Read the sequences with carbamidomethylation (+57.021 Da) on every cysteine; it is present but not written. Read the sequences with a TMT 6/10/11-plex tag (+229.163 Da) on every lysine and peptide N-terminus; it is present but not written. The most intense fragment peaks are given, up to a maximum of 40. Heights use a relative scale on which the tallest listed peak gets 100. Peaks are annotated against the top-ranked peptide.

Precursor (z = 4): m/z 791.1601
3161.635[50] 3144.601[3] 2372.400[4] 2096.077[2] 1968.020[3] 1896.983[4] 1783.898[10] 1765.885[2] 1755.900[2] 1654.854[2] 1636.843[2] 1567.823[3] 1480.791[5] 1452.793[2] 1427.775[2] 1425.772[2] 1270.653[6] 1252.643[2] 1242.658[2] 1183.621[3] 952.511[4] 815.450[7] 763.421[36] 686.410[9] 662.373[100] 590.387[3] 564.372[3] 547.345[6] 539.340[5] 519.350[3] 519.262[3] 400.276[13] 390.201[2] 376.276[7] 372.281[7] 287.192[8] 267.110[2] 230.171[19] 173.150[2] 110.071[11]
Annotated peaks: y1 376.276; y2 539.340; y3 686.410; y4 815.450; y5 952.511; b3 519.262; b6 1183.621; b7 1270.653; b9 1480.791; b10 1567.823; b11 1654.854; b12 1783.898; b13 1896.983; b14 1968.020; b15 2096.077; b7-H2O 1252.643; b11-H2O 1636.843; b12-H2O 1765.885; a7 1242.658; a9 1452.793; a12 1755.900; precursor 3161.635; imm. H 110.071; tag ion 230.171
Putative peptide: SSDKFCSPISSELAQNHEFYK
Confidence: 0.99
Modifications: only the fixed ones
Molecular formula: C132[13C]12H220N31[15N]3O43S
Calculated mass: 3160.6108 Da
Share of listed intensity explained: 46%
Bond coverage: 15 of 20
Species: Homo sapiens
Stretches of unproven order: S1-D3, K4-C6, P8-I9

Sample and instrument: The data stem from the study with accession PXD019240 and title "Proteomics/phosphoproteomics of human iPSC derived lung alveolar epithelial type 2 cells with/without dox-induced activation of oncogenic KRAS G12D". Source species: Homo sapiens. Proteolytic enzyme: trypsin. Analysis was carried out on Q Exactive HF-X. Fragment m/z values are singly charged equivalents where a charge could be assigned, and as recorded otherwise.